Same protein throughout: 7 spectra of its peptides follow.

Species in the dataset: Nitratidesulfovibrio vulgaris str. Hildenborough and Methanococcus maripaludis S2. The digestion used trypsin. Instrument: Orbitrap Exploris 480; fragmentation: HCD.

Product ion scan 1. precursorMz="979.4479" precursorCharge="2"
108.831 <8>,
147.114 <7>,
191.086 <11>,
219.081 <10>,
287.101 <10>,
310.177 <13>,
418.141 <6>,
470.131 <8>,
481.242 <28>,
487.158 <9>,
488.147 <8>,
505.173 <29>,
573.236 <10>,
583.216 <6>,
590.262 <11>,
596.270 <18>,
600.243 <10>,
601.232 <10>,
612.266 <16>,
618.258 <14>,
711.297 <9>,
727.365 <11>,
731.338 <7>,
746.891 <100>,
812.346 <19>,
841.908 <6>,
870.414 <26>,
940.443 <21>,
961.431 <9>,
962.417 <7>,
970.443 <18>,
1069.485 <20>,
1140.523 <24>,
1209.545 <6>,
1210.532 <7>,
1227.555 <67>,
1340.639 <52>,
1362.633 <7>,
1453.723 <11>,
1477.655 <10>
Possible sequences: {"SMGNDILSAEKTDDGNYK": "firm"}
Explained peaks:
1227.56 → y11
1340.64 → y12
505.17 → b5
481.24 → y4
870.41 → y16^2
1140.52 → y10
940.44 → y8
1069.49 → y9
812.35 → y7
596.27 → y5
970.44 → p-H2O^2
618.26 → b6
310.18 → y2
727.37 → y13^2
191.09 → a2
590.26 → a6
1453.72 → y13
1477.66 → b14
601.23 → b6-NH3
600.24 → b6-H2O
287.10 → internal GND
219.08 → b2
487.16 → b5-H2O
711.30 → y6
488.15 → b5-NH3
1210.53 → y11-NH3
731.34 → b7
1362.63 → b13
147.11 → y1
841.91 → y15^2
418.14 → internal MGND
1209.55 → y11-H2O

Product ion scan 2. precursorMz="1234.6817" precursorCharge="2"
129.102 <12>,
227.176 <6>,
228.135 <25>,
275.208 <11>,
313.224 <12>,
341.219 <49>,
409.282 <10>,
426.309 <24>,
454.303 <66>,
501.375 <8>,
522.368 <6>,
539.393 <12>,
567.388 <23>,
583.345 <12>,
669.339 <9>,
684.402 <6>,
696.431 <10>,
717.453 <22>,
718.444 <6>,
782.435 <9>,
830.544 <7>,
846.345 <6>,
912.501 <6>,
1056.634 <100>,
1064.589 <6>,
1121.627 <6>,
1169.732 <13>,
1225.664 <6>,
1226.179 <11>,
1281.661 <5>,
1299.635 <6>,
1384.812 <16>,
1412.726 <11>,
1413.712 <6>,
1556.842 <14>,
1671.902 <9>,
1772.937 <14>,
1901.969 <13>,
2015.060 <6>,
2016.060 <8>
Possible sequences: {"GGILLIETDGDSQIPEISELIKK": "firm"}
Explained peaks:
1056.63 → y9
454.30 → b5
341.22 → b4
228.14 → b3
426.31 → a5
567.39 → b6
717.45 → y6
1384.81 → y12
1772.94 → y16
1556.84 → y14
1901.97 → y17
1169.73 → y10
539.39 → a6
129.10 → y1-H2O
313.22 → a4
275.21 → y2
1412.73 → b14
1226.18 → p-NH3^2
696.43 → b7
1671.90 → y15
501.38 → y4
2016.06 → y18 M+1
830.54 → y7
1299.64 → b13
1225.66 → p-H2O^2
912.50 → b9
227.18 → internal IL
2015.06 → y18
684.40 → y12-NH3^2
1064.59 → y19^2

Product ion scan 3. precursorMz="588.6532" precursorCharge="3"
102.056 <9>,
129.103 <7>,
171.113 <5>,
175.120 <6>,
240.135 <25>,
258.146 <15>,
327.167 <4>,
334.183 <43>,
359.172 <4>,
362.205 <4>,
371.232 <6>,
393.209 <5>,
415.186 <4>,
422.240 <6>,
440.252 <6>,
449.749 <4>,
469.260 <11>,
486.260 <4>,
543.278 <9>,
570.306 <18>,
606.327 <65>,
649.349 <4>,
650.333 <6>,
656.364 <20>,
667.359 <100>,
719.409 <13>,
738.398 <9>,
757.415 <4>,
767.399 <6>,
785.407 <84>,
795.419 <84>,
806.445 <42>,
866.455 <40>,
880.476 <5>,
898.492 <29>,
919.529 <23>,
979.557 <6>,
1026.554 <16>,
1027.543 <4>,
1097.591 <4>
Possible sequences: {"KLEDGIEIAGAPTFFR": "firm"}
Explained peaks:
667.36 → y5
795.42 → y7
785.41 → b7
334.18 → y5^2
866.46 → y8
898.49 → b8
656.36 → b6
570.31 → y4
1026.55 → b10
469.26 → y3
102.06 → immonium E
738.40 → y6
543.28 → b5
767.40 → b7-H2O
175.12 → y1
371.23 → b3
650.33 → y5-NH3
880.48 → b8-H2O
393.21 → b7^2
171.11 → internal GI
757.42 → a7
486.26 → b4
649.35 → y5-H2O
327.17 → internal GAPT
449.75 → b8^2
415.19 → internal LEDG
1097.59 → b11
Further peaks fit a co-eluting peptide: GSILSIPFNTK (2+, m/z 588.84): b3 258.15, y3 362.21, y5 606.33, y6 719.41, y7 806.45, y8 919.53

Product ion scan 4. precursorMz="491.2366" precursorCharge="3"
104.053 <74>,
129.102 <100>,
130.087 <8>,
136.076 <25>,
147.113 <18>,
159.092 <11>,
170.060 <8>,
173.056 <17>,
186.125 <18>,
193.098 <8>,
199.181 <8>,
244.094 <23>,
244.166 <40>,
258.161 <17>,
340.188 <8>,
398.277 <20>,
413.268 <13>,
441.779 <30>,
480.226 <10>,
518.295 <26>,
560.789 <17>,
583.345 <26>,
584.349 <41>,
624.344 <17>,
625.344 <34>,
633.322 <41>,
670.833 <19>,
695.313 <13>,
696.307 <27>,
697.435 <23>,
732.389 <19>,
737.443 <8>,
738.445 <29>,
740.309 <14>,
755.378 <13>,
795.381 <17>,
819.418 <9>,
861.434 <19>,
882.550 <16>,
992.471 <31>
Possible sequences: {"MGYKMEVDGTNVK": "firm"}
Explained peaks:
129.10 → y1-H2O
104.05 → immonium M
633.32 → y6
992.47 → y9
518.30 → y5
136.08 → immonium Y
732.39 → y7
861.43 → y8
670.83 → y12^2
147.11 → y1
560.79 → y10^2
740.31 → b6
480.23 → b4
130.09 → y1-NH3

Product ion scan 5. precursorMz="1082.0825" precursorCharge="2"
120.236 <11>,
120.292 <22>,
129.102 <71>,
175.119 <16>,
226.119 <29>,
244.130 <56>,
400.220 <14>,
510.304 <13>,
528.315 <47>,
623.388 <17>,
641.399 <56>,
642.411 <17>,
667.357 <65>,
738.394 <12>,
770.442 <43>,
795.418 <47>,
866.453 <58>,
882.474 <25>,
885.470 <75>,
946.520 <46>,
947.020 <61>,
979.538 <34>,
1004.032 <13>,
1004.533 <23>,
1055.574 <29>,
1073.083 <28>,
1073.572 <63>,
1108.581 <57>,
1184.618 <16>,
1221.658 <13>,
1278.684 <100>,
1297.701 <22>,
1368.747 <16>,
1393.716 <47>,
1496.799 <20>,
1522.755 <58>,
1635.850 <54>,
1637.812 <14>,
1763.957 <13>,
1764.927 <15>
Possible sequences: {"GVDKKLEDGIEIAGAPTFFR": "firm"}
Explained peaks:
1278.68 → y12
885.47 → b8
129.10 → a2
667.36 → y5
1073.57 → p-NH3^2
947.02 → y17^2 M+1
1522.76 → y14
866.45 → y8
1108.58 → y10
641.40 → b6
244.13 → a3
1635.85 → y15
1393.72 → y13
528.32 → b5
795.42 → y7
946.52 → y17^2
770.44 → b7
979.54 → y9
1055.57 → b10
226.12 → internal GAP
882.47 → y16^2
1004.53 → y18^2 M+1
1297.70 → b12
1496.80 → b15
623.39 → b6-H2O
1184.62 → b11
1368.75 → b13
175.12 → y1
400.22 → b4
1004.03 → y18^2
510.30 → b5-H2O
1221.66 → y11
738.39 → y6

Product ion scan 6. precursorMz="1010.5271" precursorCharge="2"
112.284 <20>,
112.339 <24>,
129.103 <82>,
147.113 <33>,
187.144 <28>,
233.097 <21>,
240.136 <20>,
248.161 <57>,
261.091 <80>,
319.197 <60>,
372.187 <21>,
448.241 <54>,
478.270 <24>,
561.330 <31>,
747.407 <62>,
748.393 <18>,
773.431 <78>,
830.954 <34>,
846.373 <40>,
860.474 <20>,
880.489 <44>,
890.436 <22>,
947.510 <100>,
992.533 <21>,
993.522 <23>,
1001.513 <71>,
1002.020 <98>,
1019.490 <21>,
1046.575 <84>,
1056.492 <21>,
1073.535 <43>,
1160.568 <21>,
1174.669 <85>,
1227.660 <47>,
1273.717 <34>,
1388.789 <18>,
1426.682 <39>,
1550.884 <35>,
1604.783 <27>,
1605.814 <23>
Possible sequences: {"MEVDGTNVKVSIGEIEATK": "firm"}
Explained peaks:
947.51 → y9
1002.02 → p-NH3^2
1174.67 → y11
1046.58 → y10
129.10 → y1-H2O
261.09 → b2
773.43 → y15^2
1001.51 → p-H2O^2
319.20 → y3
248.16 → y2
448.24 → y4
880.49 → y17^2
1073.54 → b10
846.37 → b8
830.95 → y16^2
147.11 → y1
561.33 → y5
233.10 → a2
1056.49 → b10-NH3
1160.57 → b11
372.19 → internal GTNV
860.47 → y8

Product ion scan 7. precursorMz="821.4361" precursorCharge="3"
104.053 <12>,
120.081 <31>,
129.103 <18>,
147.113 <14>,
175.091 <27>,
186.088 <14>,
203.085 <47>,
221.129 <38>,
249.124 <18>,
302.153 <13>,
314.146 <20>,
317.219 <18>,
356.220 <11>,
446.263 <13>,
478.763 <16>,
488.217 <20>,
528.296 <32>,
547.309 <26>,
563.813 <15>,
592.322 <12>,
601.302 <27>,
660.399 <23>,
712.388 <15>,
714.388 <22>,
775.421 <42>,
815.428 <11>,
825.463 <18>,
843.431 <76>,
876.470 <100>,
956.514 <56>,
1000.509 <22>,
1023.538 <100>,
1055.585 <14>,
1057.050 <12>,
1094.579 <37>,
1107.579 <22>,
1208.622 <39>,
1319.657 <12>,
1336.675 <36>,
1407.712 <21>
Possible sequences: {"MAVGEILEIVAGANAFTDLTEGLK": "firm"}
Explained peaks:
876.47 → y8
1023.54 → y9
843.43 → b8
956.51 → b9
203.09 → b2
775.42 → y7
1208.62 → y11
221.13 → internal FT-CO
1094.58 → y10
1336.68 → y13
120.08 → immonium F
175.09 → a2
601.30 → b6
547.31 → y5
660.40 → y6
714.39 → b7
1407.71 → y14
314.15 → internal AGAN
488.22 → b5
249.12 → internal FT
317.22 → y3
129.10 → y1-H2O
186.09 → internal AN
147.11 → y1
1055.59 → b10
446.26 → y4
302.15 → b3
1319.66 → y13-NH3
104.05 → immonium M
356.22 → internal EIL
815.43 → p-H2O^3

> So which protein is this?
UPF0033 domain-containing protein (MMP1634, Q6LWS2, Methanococcus maripaludis).

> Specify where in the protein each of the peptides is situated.
GGILLIETDGDSQIPEISELIKK (41-63), MGYKMEVDGTNVK (64-76), MEVDGTNVKVSIGEIEATK (68-86), MAVGEILEIVAGANAFTDLTEGLK (109-132), SMGNDILSAEKTDDGNYK (133-150), GVDKKLEDGIEIAGAPTFFR (255-274), KLEDGIEIAGAPTFFR (259-274).

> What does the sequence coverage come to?
Of the 286 residues in the protein, the peptides cover 108, or 38%.